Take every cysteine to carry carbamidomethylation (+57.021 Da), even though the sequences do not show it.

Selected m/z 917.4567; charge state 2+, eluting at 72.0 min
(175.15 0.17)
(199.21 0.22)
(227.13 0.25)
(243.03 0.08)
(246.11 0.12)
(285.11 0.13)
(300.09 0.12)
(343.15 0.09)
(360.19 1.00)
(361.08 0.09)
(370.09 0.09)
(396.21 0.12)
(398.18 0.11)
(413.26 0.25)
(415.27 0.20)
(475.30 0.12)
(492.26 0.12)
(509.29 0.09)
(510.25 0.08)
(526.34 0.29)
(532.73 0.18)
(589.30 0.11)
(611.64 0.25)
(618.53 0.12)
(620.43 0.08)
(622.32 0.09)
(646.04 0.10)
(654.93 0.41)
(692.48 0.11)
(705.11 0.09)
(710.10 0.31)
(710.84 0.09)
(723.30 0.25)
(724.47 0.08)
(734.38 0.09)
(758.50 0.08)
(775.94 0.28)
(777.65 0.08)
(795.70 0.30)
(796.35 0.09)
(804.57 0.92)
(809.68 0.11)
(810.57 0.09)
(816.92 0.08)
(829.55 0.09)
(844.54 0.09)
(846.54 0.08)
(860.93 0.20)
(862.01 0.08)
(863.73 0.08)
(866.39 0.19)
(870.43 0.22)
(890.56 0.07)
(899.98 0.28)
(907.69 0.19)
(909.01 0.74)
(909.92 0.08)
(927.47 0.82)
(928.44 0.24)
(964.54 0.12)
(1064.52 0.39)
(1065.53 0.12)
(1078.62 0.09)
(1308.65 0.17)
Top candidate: LIGNQPFHGFTFDGQR
ID confidence: confident, 99%
Modified residues: none
Formula: C84H120N24O23
Precursor error: +1.7 ppm
Matched intensity: 59%
Interpreted peaks:
360.19  y3
804.57  y14++
927.47  y8
654.93  y11++
1064.52  y9
710.10  y12-H2O++
526.34  b5
775.94  y13++
227.13  b2
723.30  y6
928.44  y8 13C
870.43  y7
199.21  a2
860.93  y15++
532.73  y9++
175.15  y1
1308.65  y11
285.11  y2-H2O
1065.53  y9 13C
475.30  y4
964.54  b9
398.18  b4
509.29  b5-NH3
361.08  y3 13C
343.15  y3-NH3
622.32  y5
724.47  y6 13C
890.56  b8-NH3

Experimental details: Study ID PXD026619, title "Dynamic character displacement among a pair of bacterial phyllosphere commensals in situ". The study covers Rhizobium sp. Leaf68 and Sphingomonas sp. Leaf257. The proteins were cleaved with trypsin. The mass spectrometer used was Orbitrap Fusion, with HCD as the fragmentation method. Fragment m/z values are accurate only to about 0.5.